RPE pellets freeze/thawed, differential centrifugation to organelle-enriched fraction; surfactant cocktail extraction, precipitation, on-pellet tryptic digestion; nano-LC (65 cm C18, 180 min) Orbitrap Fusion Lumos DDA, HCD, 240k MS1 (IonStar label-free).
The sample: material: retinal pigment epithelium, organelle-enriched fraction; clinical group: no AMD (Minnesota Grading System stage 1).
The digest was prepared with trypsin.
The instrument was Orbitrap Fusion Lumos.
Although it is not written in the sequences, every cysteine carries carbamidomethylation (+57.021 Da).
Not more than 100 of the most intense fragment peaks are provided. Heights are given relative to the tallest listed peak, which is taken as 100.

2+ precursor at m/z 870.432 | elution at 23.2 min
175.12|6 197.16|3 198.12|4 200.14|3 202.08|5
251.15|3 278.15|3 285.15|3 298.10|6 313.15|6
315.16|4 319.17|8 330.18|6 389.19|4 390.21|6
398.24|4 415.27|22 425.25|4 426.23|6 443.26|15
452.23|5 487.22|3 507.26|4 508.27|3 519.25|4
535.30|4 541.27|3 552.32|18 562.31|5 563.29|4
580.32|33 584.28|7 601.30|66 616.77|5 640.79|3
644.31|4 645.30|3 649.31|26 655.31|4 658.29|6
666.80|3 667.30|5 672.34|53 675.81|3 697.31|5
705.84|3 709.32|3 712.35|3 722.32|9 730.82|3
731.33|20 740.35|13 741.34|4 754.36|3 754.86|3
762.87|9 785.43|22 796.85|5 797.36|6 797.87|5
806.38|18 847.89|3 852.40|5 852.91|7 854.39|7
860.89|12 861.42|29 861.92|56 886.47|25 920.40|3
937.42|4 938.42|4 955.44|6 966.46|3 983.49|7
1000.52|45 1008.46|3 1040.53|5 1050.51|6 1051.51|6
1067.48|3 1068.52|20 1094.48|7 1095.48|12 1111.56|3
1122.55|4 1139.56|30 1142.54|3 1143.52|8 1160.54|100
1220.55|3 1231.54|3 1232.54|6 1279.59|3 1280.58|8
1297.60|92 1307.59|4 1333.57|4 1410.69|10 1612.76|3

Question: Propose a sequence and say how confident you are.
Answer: KSNIHCNTIAPNAGSR, 99%

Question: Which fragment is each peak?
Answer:
1160.54,y11
1297.60,y12
601.30,y6
861.92,parent-NH3++
672.34,y7
1000.52,y10
580.32,b5
1139.56,b10
861.42,parent-H2O++
649.31,y12++
886.47,y9
785.43,y8
415.27,a4
1068.52,b9
552.32,a5
806.38,y15++
443.26,b4
740.35,b6
1410.69,y13
762.87,y14++
1143.52,y11-NH3
1280.58,y12-NH3
319.17,y3
854.39,b7
584.28,y6-NH3
983.49,y10-NH3
955.44,b8
175.12,y1
1051.51,b9-H2O isotope
426.23,b4-NH3
390.21,y4
330.18,b3
298.10,int. HC
1050.51,b9-H2O
313.15,b3-NH3
797.87,y15-NH3++
562.31,b5-H2O
452.23,int. SNIH
202.08,int. SN
1040.53,a9
938.42,b8-H2O isotope
937.42,b8-H2O
563.29,b5-NH3
315.16,int. SNI
425.25,b4-H2O
198.12,b2-H2O
655.31,y7-NH3
640.79,y12-NH3++
1142.54,y11-H2O
705.84,y13++
487.22,y5-NH3
1279.59,y12-H2O
251.15,int. IH
Likely also present: SSTSRPDAYEHTQMK (2+, m/z 869.39): y2 278.15, y4 507.26, b5 519.25, b7 731.33, b11 1231.54